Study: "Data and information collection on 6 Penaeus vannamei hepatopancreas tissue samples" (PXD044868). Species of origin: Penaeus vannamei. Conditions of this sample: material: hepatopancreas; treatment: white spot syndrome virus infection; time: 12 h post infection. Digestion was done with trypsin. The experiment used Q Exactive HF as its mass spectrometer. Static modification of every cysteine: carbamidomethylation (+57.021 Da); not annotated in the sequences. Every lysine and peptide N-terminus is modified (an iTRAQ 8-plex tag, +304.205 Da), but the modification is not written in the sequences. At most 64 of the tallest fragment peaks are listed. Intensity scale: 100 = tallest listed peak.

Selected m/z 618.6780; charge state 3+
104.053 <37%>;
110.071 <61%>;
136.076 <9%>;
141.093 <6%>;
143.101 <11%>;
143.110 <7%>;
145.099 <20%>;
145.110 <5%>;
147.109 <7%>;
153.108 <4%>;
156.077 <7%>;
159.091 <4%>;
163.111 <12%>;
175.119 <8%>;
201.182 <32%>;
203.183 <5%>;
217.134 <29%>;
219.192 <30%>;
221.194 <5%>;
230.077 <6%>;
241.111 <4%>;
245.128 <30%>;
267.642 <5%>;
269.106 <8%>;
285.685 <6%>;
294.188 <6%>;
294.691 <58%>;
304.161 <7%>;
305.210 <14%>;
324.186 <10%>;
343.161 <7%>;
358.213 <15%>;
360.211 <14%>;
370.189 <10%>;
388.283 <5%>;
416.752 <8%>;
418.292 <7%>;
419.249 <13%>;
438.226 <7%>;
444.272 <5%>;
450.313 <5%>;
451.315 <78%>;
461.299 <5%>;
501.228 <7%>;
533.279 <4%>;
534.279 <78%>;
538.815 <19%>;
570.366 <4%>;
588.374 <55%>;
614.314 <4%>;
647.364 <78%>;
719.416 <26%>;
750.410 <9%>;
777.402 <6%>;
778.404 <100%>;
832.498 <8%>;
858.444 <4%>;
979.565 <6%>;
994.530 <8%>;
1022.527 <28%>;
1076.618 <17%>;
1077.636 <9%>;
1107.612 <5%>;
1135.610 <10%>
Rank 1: NDLMPFLMHK
Match confidence: 99%
Alternatives: none close
Calculated monoisotopic mass: 1853.0153 Da; Mass error: -1.7 ppm; Intensity explained: 73%; Bond coverage: 9 of 9; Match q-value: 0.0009; Source protein: Uncharacterized protein (C7M84_013623, A0A423SVJ0)
Ion assignments:
| m/z | ion |
|---|---|
| 451.315 | y1 |
| 588.374 | y2 |
| 294.691 | y2^2+ |
| 719.416 | y3 |
| 360.211 | y3^2+ |
| 832.498 | y4 |
| 416.752 | y4^2+ |
| 979.565 | y5 |
| 1076.618 | y6 |
| 538.815 | y6^2+ |
| 419.249 | b1 |
| 534.279 | b2 |
| 647.364 | b3 |
| 778.404 | b4 |
| 1022.527 | b6 |
| 1135.610 | b7 |
| 570.366 | y2-H2O |
| 750.410 | a4 |
| 994.530 | a6 |
| 1107.612 | a7 |
| 217.134 | int. PF-CO |
| 241.111 | int. MH-CO |
| 245.128 | int. PF |
| 269.106 | int. MH |
| 358.213 | int. PFL |
| 104.053 | imm. M |
| 110.071 | imm. H |
| 305.210 | cleaved tag |